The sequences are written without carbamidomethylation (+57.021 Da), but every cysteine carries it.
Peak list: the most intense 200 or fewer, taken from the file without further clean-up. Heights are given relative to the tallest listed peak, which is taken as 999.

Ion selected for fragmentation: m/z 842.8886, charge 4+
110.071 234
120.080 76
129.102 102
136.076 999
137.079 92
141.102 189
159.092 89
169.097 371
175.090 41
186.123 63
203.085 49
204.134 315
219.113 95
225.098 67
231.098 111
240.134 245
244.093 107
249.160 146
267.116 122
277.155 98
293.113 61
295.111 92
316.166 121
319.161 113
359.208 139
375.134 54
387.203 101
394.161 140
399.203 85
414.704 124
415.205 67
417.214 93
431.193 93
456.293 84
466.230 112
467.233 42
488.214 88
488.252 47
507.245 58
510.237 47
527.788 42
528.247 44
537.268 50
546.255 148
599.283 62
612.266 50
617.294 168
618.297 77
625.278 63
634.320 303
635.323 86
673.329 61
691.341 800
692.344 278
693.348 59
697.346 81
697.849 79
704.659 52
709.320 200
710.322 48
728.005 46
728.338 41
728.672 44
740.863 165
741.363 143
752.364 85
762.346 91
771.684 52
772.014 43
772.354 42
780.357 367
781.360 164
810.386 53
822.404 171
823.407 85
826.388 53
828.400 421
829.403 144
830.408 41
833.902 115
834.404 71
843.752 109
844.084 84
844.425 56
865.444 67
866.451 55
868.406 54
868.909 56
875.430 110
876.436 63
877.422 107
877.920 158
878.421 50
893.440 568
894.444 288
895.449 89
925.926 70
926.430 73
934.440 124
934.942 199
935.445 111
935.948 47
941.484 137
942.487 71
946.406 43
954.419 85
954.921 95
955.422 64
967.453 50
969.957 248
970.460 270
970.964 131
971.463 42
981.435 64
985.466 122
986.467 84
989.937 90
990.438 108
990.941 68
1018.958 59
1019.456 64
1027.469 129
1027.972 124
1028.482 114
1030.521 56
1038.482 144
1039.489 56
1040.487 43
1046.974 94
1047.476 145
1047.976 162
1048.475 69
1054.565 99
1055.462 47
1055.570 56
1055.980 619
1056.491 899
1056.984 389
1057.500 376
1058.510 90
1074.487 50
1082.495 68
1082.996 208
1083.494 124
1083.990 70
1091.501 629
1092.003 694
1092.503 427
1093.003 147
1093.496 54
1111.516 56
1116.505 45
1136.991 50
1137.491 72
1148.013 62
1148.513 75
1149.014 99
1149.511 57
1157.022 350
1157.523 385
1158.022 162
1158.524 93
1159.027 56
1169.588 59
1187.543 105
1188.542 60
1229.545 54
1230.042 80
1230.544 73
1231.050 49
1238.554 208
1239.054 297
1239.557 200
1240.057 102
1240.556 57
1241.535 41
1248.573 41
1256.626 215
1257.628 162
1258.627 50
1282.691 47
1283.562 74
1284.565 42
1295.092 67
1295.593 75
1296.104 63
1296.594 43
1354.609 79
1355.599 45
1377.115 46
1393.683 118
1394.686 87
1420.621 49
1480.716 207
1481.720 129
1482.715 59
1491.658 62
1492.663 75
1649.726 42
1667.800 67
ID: APAFTEYLYMAGDANSWSHSDILHGPAFDGK - confident, 99%
Monoisotopic mass: 3367.5244 Da
Precursor error: +0.3 ppm
Matched intensity: 80%
Observed mass: 3367.525 Da
Matched peaks:
204.134	y2
319.161	y3
466.230	y4
537.268	y5
634.320	y6
691.341	y7
828.400	y8
414.704	y8^2
941.484	y9
1054.565	y10
527.788	y10^2
1169.588	y11
1256.626	y12
1393.683	y13
697.346	y13^2
1480.716	y14
740.863	y14^2
833.902	y15^2
877.422	y16^2
934.440	y17^2
969.957	y18^2
1027.469	y19^2
1055.980	y20^2
1091.501	y21^2
728.005	y21^3
1157.022	y22^2
771.684	y22^3
1238.554	y23^2
1295.092	y24^2
169.097	b2
240.134	b3
387.203	b4
488.252	b5
617.294	b6
780.357	b7
893.440	b8
1187.543	b10
129.102	y1-H2O
186.123	y2-H2O
673.329	y7-H2O
810.386	y8-H2O
868.406	y16-H2O^2
925.926	y17-NH3^2
1018.958	y19-NH3^2
1046.974	y20-H2O^2
1047.476	y20-NH3^2
1082.495	y21-H2O^2
1082.996	y21-NH3^2
1148.013	y22-H2O^2
1229.545	y23-H2O^2
599.283	b6-H2O
762.346	b7-H2O
875.430	b8-H2O
141.102	a2
359.208	a4
752.364	a7
865.444	a8
175.090	int(MA-CO)
203.085	int(MA)
219.113	int(AF)
225.098	int(SH)
231.098	int(TE)
244.093	int(AGD)
249.160	int(YL-CO)
267.116	int(YM-CO)
277.155	int(YL)
293.113	int(EY)
295.111	int(YM)
316.166	int(PAF)
375.134	int(MAGD)
394.161	int(TEY)
417.214	int(PAFT)
431.193	int(PAFD)
488.214	int(PAFDG)
507.245	int(TEYL)
546.255	int(PAFTE)
709.320	int(PAFTEY)
110.071	immonium H
120.080	immonium F
136.076	immonium Y
159.092	immonium W
137.079	immonium Y isotope
415.205	y8^2 isotope
467.233	y4 isotope
618.297	b6 isotope
635.323	y6 isotope
692.344	y7 isotope
693.348	y7 2nd isotope
697.849	y13^2 isotope
710.322	int(PAFTEY) isotope
728.338	y21^3 isotope
728.672	y21^3 2nd isotope
741.363	y14^2 isotope
772.014	y22^3 isotope
772.354	y22^3 2nd isotope
781.360	b7 isotope
829.403	y8 isotope
830.408	y8 2nd isotope
834.404	y15^2 isotope
866.451	a8 isotope
868.909	y16-H2O^2 isotope
876.436	b8-H2O isotope
877.920	y16^2 isotope
878.421	y16^2 2nd isotope
894.444	b8 isotope
895.449	b8 2nd isotope
926.430	y17-NH3^2 isotope
934.942	y17^2 isotope
935.445	y17^2 2nd isotope
935.948	y17^2 3rd isotope
942.487	y9 isotope
970.460	y18^2 isotope
970.964	y18^2 2nd isotope
971.463	y18^2 3rd isotope
1019.456	y19-NH3^2 isotope
1027.972	y19^2 isotope
1028.482	y19^2 2nd isotope
1047.976	y20-NH3^2 isotope
1048.475	y20-NH3^2 2nd isotope
1055.570	y10 isotope
1083.494	y21-NH3^2 isotope
1083.990	y21-NH3^2 2nd isotope
1092.003	y21^2 isotope
1092.503	y21^2 2nd isotope
1093.003	y21^2 3rd isotope
1148.513	y22-H2O^2 isotope
1149.014	y22-H2O^2 2nd isotope
1149.511	y22-H2O^2 3rd isotope
1157.523	y22^2 isotope
1158.022	y22^2 2nd isotope
1158.524	y22^2 3rd isotope
1188.542	b10 isotope
1230.042	y23-H2O^2 isotope
1230.544	y23-H2O^2 2nd isotope
1231.050	y23-H2O^2 3rd isotope
1239.054	y23^2 isotope
1239.557	y23^2 2nd isotope
1240.057	y23^2 3rd isotope
1257.628	y12 isotope
1258.627	y12 2nd isotope
1295.593	y24^2 isotope
1296.104	y24^2 2nd isotope
1296.594	y24^2 3rd isotope
1394.686	y13 isotope
1481.720	y14 isotope
1482.715	y14 2nd isotope

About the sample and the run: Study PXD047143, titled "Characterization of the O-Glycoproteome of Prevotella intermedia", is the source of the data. Sample source (organism): Prevotella intermedia ATCC 25611 = DSM 20706. Sample conditions: strain: ATCC 25611. Proteolysis was carried out with trypsin. The peptides were measured on Orbitrap Fusion Lumos.